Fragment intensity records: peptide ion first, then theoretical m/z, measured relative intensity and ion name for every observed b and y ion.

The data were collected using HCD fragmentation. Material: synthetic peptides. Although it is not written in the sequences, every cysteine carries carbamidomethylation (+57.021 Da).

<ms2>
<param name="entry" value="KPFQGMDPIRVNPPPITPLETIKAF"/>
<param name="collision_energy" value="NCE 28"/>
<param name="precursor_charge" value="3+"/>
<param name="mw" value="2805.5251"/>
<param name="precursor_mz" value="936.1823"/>
<ms2>
<p mz="226.155" intensity="9.3" assignment="b2"/>
<p mz="365.218" intensity="34.9" assignment="y3"/>
<p mz="373.223" intensity="2.3" assignment="b3"/>
<p mz="478.302" intensity="4.7" assignment="y4"/>
<p mz="579.350" intensity="4.7" assignment="y5"/>
<p mz="692.364" intensity="18.6" assignment="b12^2+"/>
<p mz="712.413" intensity="7.0" assignment="y13^2+"/>
<p mz="740.890" intensity="9.3" assignment="b13^2+"/>
<p mz="789.417" intensity="7.0" assignment="b14^2+"/>
<p mz="804.371" intensity="32.6" assignment="b7"/>
<p mz="837.943" intensity="2.3" assignment="b15^2+"/>
<p mz="894.485" intensity="27.9" assignment="b16^2+"/>
<p mz="918.529" intensity="7.0" assignment="y8"/>
<p mz="945.009" intensity="100.0" assignment="b17^2+"/>
<p mz="1002.088" intensity="20.9" assignment="y18^2+"/>
<p mz="1050.077" intensity="11.6" assignment="b19^2+"/>
<p mz="1059.602" intensity="2.3" assignment="y19^2+"/>
<p mz="1114.598" intensity="18.6" assignment="b20^2+"/>
<p mz="1153.632" intensity="4.7" assignment="y21^2+"/>
<p mz="1165.122" intensity="23.3" assignment="b21^2+"/>
<p mz="1221.664" intensity="18.6" assignment="b22^2+"/>
<p mz="1291.196" intensity="2.3" assignment="y23^2+"/>
<p mz="1326.767" intensity="2.3" assignment="y12"/>
<p mz="1339.722" intensity="2.3" assignment="y24^2+"/>
<p mz="1383.720" intensity="2.3" assignment="b12"/>
</ms2>
</ms2>

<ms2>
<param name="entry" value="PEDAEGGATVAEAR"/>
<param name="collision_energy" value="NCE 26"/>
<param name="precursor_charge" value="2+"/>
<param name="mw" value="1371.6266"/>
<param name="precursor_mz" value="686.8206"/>
<ms2>
<p mz="175.119" intensity="3.1" assignment="y1"/>
<p mz="227.103" intensity="37.5" assignment="b2"/>
<p mz="246.156" intensity="18.8" assignment="y2"/>
<p mz="342.130" intensity="37.5" assignment="b3"/>
<p mz="375.199" intensity="3.1" assignment="y3"/>
<p mz="413.167" intensity="31.2" assignment="b4"/>
<p mz="446.236" intensity="15.6" assignment="y4"/>
<p mz="542.209" intensity="40.6" assignment="b5"/>
<p mz="545.304" intensity="9.4" assignment="y5"/>
<p mz="599.231" intensity="6.2" assignment="b6"/>
<p mz="646.352" intensity="21.9" assignment="y6"/>
<p mz="717.389" intensity="12.5" assignment="y7"/>
<p mz="727.289" intensity="6.2" assignment="b8"/>
<p mz="774.410" intensity="25.0" assignment="y8"/>
<p mz="828.337" intensity="3.1" assignment="b9"/>
<p mz="831.432" intensity="100.0" assignment="y9"/>
<p mz="927.405" intensity="3.1" assignment="b10"/>
<p mz="960.474" intensity="43.8" assignment="y10"/>
<p mz="1031.512" intensity="18.8" assignment="y11"/>
<p mz="1127.485" intensity="6.2" assignment="b12"/>
<p mz="1146.539" intensity="50.0" assignment="y12"/>
<p mz="1275.581" intensity="9.4" assignment="y13"/>
</ms2>
</ms2>

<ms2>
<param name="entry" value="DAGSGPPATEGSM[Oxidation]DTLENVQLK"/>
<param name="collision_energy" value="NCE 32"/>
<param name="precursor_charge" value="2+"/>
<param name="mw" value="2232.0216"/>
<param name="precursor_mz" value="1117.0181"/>
<ms2>
<p mz="147.113" intensity="12.0" assignment="y1"/>
<p mz="187.071" intensity="7.0" assignment="b2"/>
<p mz="244.093" intensity="15.0" assignment="b3"/>
<p mz="260.197" intensity="28.0" assignment="y2"/>
<p mz="331.125" intensity="4.0" assignment="b4"/>
<p mz="388.146" intensity="8.0" assignment="b5"/>
<p mz="388.255" intensity="34.0" assignment="y3"/>
<p mz="485.199" intensity="7.0" assignment="b6"/>
<p mz="487.324" intensity="20.0" assignment="y4"/>
<p mz="601.367" intensity="41.0" assignment="y5"/>
<p mz="653.289" intensity="15.0" assignment="b8"/>
<p mz="730.409" intensity="28.0" assignment="y6"/>
<p mz="754.337" intensity="5.0" assignment="b9"/>
<p mz="843.493" intensity="15.0" assignment="y7"/>
<p mz="874.922" intensity="8.0" assignment="y16^2+"/>
<p mz="883.379" intensity="10.0" assignment="b10"/>
<p mz="923.449" intensity="100.0" assignment="y17^2+"/>
<p mz="944.541" intensity="22.0" assignment="y8"/>
<p mz="951.959" intensity="11.0" assignment="y18^2+"/>
<p mz="1059.568" intensity="15.0" assignment="y9"/>
<p mz="1206.604" intensity="7.0" assignment="y10"/>
<p mz="1293.635" intensity="4.0" assignment="y11"/>
<p mz="1350.657" intensity="36.0" assignment="y12"/>
<p mz="1479.700" intensity="17.0" assignment="y13"/>
<p mz="1580.747" intensity="21.0" assignment="y14"/>
<p mz="1651.784" intensity="6.0" assignment="y15"/>
<p mz="1748.837" intensity="12.0" assignment="y16"/>
</ms2>
</ms2>

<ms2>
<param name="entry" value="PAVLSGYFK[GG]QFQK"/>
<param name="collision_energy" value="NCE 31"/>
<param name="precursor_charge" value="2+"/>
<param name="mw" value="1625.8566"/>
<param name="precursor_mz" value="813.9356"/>
<ms2>
<p mz="147.113" intensity="7.0" assignment="y1"/>
<p mz="169.097" intensity="91.0" assignment="b2"/>
<p mz="268.166" intensity="100.0" assignment="b3"/>
<p mz="275.171" intensity="7.0" assignment="y2"/>
<p mz="381.250" intensity="18.0" assignment="b4"/>
<p mz="422.240" intensity="11.0" assignment="y3"/>
<p mz="468.282" intensity="11.0" assignment="b5"/>
<p mz="525.303" intensity="4.0" assignment="b6"/>
<p mz="550.298" intensity="17.0" assignment="y4"/>
<p mz="623.814" intensity="6.0" assignment="y9^2+"/>
<p mz="680.356" intensity="5.0" assignment="y10^2+"/>
<p mz="688.366" intensity="6.0" assignment="b7"/>
<p mz="729.891" intensity="6.0" assignment="y11^2+"/>
<p mz="765.409" intensity="3.0" assignment="y12^2+"/>
<p mz="792.436" intensity="19.0" assignment="y5"/>
<p mz="835.435" intensity="4.0" assignment="b8"/>
<p mz="939.505" intensity="25.0" assignment="y6"/>
<p mz="1077.573" intensity="4.0" assignment="b9"/>
<p mz="1102.568" intensity="13.0" assignment="y7"/>
<p mz="1159.589" intensity="43.0" assignment="y8"/>
<p mz="1205.631" intensity="2.0" assignment="b10"/>
<p mz="1246.621" intensity="73.0" assignment="y9"/>
<p mz="1352.700" intensity="3.0" assignment="b11"/>
<p mz="1359.706" intensity="41.0" assignment="y10"/>
<p mz="1458.774" intensity="11.0" assignment="y11"/>
<p mz="1529.811" intensity="2.0" assignment="y12"/>
</ms2>
</ms2>

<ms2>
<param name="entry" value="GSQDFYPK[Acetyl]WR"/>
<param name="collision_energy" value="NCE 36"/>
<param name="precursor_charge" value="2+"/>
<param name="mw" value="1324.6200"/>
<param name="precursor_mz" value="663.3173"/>
<ms2>
<p mz="145.061" intensity="5.0" assignment="b2"/>
<p mz="175.119" intensity="11.0" assignment="y1"/>
<p mz="273.119" intensity="2.0" assignment="b3"/>
<p mz="361.198" intensity="6.0" assignment="y2"/>
<p mz="388.146" intensity="6.0" assignment="b4"/>
<p mz="531.304" intensity="5.0" assignment="y3"/>
<p mz="535.215" intensity="1.0" assignment="b5"/>
<p mz="628.357" intensity="100.0" assignment="y4"/>
<p mz="791.420" intensity="40.0" assignment="y5"/>
<p mz="938.488" intensity="29.0" assignment="y6"/>
<p mz="1053.515" intensity="25.0" assignment="y7"/>
<p mz="1181.574" intensity="1.0" assignment="y8"/>
</ms2>
</ms2>